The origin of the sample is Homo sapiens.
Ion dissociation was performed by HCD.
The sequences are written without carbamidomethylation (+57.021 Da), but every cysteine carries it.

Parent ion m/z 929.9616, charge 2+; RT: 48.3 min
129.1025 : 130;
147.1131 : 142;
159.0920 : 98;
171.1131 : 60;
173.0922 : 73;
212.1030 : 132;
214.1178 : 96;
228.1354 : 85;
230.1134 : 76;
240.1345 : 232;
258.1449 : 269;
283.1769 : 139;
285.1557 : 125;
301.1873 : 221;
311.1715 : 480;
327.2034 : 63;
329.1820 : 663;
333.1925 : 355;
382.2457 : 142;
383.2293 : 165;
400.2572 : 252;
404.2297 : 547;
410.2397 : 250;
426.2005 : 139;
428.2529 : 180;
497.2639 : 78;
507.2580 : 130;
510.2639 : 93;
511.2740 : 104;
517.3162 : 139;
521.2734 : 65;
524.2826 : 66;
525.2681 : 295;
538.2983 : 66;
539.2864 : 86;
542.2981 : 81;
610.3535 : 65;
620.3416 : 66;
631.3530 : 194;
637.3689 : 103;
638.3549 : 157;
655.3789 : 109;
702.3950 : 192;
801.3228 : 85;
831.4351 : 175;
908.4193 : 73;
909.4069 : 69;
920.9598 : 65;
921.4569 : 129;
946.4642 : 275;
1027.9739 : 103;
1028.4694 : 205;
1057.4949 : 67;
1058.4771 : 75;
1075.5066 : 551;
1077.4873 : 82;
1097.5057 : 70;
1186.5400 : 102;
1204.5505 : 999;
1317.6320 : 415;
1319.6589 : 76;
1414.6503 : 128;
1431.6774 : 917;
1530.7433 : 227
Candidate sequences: {"VGTAVNLEEDEANIAWK": 0.99}
Formula: C81H127N21O29
Calculated monoisotopic mass: 1857.9109 Da
Explained intensity: 83%
Bond coverage: 14 of 16
Organism: Homo sapiens
Explained peaks:
129.1025 : 130 (a2);
147.1131 : 142 (y1);
159.0920 : 98 (immonium W);
171.1131 : 60 (internal AV);
173.0922 : 73 (internal TA);
212.1030 : 132 (internal GTA-H2O);
214.1178 : 96 (internal VN);
228.1354 : 85 (internal NL);
230.1134 : 76 (internal GTA);
240.1345 : 232 (b3-H2O);
258.1449 : 269 (b3);
283.1769 : 139 (?);
285.1557 : 125 (internal AVN);
301.1873 : 221 (a4);
311.1715 : 480 (b4-H2O);
327.2034 : 63 (internal VNL);
329.1820 : 663 (b4);
333.1925 : 355 (y2);
382.2457 : 142 (?);
383.2293 : 165 (?);
400.2572 : 252 (a5);
404.2297 : 547 (y3);
410.2397 : 250 (b5-H2O);
426.2005 : 139 (?);
428.2529 : 180 (b5);
497.2639 : 78 (?);
507.2580 : 130 (?);
510.2639 : 93 (?);
511.2740 : 104 (?);
517.3162 : 139 (y4);
521.2734 : 65 (?);
524.2826 : 66 (b6-H2O);
525.2681 : 295 (b6-NH3);
538.2983 : 66 (?);
539.2864 : 86 (?);
542.2981 : 81 (b6);
610.3535 : 65 (?);
620.3416 : 66 (?);
631.3530 : 194 (y5);
637.3689 : 103 (b7-H2O);
638.3549 : 157 (b7-NH3);
655.3789 : 109 (b7);
702.3950 : 192 (y6);
801.3228 : 85 (?);
831.4351 : 175 (y7);
908.4193 : 73 (?);
909.4069 : 69 (?);
920.9598 : 65 (p-H2O++);
921.4569 : 129 (p-NH3++);
946.4642 : 275 (y8);
1027.9739 : 103 (?);
1028.4694 : 205 (?);
1057.4949 : 67 (y9-H2O);
1058.4771 : 75 (y9-NH3);
1075.5066 : 551 (y9);
1077.4873 : 82 (?);
1097.5057 : 70 (?);
1186.5400 : 102 (y10-H2O);
1204.5505 : 999 (y10);
1317.6320 : 415 (y11);
1319.6589 : 76 (?);
1414.6503 : 128 (y12-NH3);
1431.6774 : 917 (y12);
1530.7433 : 227 (y13)